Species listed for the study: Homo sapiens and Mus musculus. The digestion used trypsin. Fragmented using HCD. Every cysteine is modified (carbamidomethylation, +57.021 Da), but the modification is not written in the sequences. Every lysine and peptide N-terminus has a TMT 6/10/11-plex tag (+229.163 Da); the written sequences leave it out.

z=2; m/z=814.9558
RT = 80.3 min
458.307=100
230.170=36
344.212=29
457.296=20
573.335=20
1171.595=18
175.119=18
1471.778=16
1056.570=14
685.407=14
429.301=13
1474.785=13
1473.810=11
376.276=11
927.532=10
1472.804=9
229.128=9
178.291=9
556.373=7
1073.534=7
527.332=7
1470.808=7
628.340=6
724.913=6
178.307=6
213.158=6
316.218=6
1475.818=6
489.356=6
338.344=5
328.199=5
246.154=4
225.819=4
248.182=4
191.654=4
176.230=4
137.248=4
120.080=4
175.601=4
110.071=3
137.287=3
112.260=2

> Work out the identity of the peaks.
y1 175.119
int. IV 213.158
y2-NH3 229.128
cleaved tag 230.170
y2 246.154
a1 316.218
y3-NH3 328.199
b1 344.212
a2 429.301
b2 457.296
y4 458.307
y5 573.335
b4 685.407
b6 927.532
b7 1056.570
y9 1073.534
b8 1171.595

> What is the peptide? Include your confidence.
NIVEEIEDLVAR (prob. 99%)

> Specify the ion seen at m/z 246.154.
The peak at m/z 246.154 is y2: the last 2 residues (AR), charge 1+.

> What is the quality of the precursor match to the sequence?
The deviation from the calculated m/z of 814.9565 is -0.8 ppm.

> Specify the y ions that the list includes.
y1, y2, y4, y5 and y9.

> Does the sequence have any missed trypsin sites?
No.